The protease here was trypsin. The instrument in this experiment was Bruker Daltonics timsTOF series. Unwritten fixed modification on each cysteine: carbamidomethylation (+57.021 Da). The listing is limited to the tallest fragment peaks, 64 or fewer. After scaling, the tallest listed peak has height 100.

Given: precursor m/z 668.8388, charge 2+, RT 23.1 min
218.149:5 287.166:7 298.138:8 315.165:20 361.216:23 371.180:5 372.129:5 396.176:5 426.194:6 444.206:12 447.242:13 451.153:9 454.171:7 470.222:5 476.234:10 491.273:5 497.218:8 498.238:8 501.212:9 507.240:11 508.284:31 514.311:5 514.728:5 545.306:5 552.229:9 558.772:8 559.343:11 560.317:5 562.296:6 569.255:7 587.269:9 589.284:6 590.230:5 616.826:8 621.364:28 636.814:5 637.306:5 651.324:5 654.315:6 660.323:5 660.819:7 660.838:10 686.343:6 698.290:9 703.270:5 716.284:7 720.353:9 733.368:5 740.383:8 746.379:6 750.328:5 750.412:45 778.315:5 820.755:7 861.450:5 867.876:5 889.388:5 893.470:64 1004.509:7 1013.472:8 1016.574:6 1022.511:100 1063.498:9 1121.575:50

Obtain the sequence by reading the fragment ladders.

The neutral mass is 1335.663 Da for the 2+ precursor at m/z 668.8388.

Here is the y series, read from the C-terminus and starting from water plus a proton (19.018):
y(n) 361.216: +342.198 = perhaps R + W (order unknown)
y(n) 508.284: +147.068 = F
y(n) 621.364: +113.080 = L/I
y(n) 750.412: +129.048 = E
y(n) 893.470: +143.058 = E(+14.02)
y(n) 1022.511: +129.041 = E
y(n) 1121.575: +99.064 = V
The whole peptide (MH+) lies 215.10 above the last y ion, matching perhaps N + T, or Q + S (order unknown)

Here is the b series, read from the N-terminus and starting from a proton (1.007):
b(n) 315.165: +314.158 = perhaps K + W, or Q + W (order unknown)
b(n) 444.206: +129.041 = E
b(n) 587.269: +143.063 = E(+14.02)
b(n) 1063.498: +476.229 = an unresolved gap
What is left from the last b ion to MH+ less water: 255.16 = perhaps R + V (order unknown)

Given the precursor mass, the b ion at 1063.498 and the y ion at 361.216 break bonds that are 87.04 apart: S

So far the sequence reads [215.10 Da]VEE(me)ELFS[255.16 Da], with masses in place of the unread parts. L is written for L/I.

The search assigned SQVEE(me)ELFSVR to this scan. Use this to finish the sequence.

The gap of 215.10 is SQ, calculated 215.091.
The gap of 255.16 is VR, calculated 255.170.
The peptide's calculated mass is 1335.667 Da.

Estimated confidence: 90%
Peak identities: y3 = 361.216 | y4 = 508.284 | y5 = 621.364 | y6 = 750.412 | y7 = 893.470 | y7^2+ = 447.242 | y8 = 1022.511 | y9 = 1121.575 | b3 = 315.165 | b4 = 444.206 | b5 = 587.269 | b9 = 1063.498 | y8-18 = 1004.509 | b3-17 = 298.138 | b4-18 = 426.194 | b5-18 = 569.255 | b6-18 = 698.290 | a3 = 287.166 | prec-17^2+ = 660.323 | prec-17^2+ isotope = 660.819